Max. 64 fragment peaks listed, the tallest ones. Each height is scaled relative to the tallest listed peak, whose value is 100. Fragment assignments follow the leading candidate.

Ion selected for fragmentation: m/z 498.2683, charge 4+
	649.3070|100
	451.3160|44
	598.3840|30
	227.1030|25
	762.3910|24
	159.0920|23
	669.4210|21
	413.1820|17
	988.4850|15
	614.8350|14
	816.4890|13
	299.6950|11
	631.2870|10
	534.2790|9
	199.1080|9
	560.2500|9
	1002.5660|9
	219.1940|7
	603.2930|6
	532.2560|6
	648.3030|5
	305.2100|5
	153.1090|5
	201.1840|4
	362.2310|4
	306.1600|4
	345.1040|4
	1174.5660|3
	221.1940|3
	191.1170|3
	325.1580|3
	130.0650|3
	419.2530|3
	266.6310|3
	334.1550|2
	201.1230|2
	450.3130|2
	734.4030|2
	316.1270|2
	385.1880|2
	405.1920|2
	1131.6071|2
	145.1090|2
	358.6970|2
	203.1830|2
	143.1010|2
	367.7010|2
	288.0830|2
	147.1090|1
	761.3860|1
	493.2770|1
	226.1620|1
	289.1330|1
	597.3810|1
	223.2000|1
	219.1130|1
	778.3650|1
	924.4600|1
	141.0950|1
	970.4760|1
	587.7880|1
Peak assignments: 649.3070: b4, 451.3160: y1, 598.3840: y2, 227.1030: int(PE), 762.3910: b5, 159.0920: imm(W), 669.4210: y3, 413.1820: int(PEW), 988.4850: b7, 614.8350: y7++, 816.4890: y4, 299.6950: y2++, 631.2870: int(PEWFA), 534.2790: b3, 199.1080: int(PE-CO), 560.2500: int(PEWF), 1002.5660: y5, 305.2100: cleaved tag, 362.2310: b1, 306.1600: int(WF-CO), 1174.5660: b8, 191.1170: int(FA-CO), 419.2530: b2, 334.1550: int(WF), 316.1270: int(EW), 405.1920: int(WFA), 1131.6071: y6, 288.0830: int(GDD), 493.2770: y5-NH3++, 226.1620: y1++, 219.1130: int(FA), 970.4760: b7-H2O
First choice: [iTRAQ8plex]-GGDDIPEWFAFK[iTRAQ8plex]
How sure: confident
Alternatives: none in contention
Elemental formula: C80[13C]14H136N20[15N]2O25; Theoretical neutral mass: 1989.0457 Da; Matched intensity: 85%; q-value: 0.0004; Source protein: sulfate adenylyltransferase (PHATRDRAFT_42282, B7GA44); Organism: Phaeodactylum tricornutum; Neutral mass: 1989.044 Da; Order not shown by the fragments: none

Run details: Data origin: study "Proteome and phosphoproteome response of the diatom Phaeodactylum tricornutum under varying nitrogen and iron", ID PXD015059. Derived from Phaeodactylum tricornutum. The sample: material: cells. The peptides result from digestion with trypsin. What were the spectra measured on? LTQ Orbitrap Velos.